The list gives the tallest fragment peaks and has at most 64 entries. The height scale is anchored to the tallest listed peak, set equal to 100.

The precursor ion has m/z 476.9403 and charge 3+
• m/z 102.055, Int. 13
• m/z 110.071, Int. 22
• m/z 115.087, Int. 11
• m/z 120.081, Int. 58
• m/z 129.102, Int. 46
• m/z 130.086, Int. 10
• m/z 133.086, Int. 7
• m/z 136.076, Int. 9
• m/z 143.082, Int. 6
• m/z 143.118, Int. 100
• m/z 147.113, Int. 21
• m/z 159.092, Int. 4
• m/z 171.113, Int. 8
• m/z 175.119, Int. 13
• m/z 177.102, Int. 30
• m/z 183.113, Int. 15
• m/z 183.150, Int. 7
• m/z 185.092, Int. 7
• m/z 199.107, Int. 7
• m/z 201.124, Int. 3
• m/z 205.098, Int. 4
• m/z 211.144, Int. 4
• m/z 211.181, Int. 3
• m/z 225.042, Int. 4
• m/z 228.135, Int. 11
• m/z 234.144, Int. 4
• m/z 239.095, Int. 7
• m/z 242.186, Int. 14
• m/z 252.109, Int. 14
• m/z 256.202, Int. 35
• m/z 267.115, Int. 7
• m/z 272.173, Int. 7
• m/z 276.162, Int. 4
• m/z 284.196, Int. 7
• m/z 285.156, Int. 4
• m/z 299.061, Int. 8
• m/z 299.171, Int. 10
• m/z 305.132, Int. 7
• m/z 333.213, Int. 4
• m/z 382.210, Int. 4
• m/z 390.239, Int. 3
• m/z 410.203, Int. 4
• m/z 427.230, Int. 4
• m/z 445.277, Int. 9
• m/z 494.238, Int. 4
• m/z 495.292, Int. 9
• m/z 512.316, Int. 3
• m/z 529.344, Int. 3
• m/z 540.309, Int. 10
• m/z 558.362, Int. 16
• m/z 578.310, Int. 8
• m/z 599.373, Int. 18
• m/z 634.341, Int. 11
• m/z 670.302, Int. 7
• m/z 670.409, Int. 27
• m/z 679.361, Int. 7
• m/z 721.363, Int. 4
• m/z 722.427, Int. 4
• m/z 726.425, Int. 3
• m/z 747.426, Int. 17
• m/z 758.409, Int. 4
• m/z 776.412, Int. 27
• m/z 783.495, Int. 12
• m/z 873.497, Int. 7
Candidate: AAGLNLIPTSTGVSK (0.55); or AAGINLIPTSTGVSK (0.40)
Peaks accounted for (top candidate):
129.102  y1-H2O
776.412  y8
147.113  y1
115.087  a2
540.309  b6
130.086  y1-NH3
578.310  y6
679.361  y7
143.082  b2
234.144  y2
427.230  b5
758.409  y8-H2O
410.203  b5-NH3
333.213  y3
390.239  y4
512.316  a6

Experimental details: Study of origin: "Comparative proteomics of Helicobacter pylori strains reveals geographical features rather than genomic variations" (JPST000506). The sample: organism: Helicobacter pylori. Enzyme: trypsin.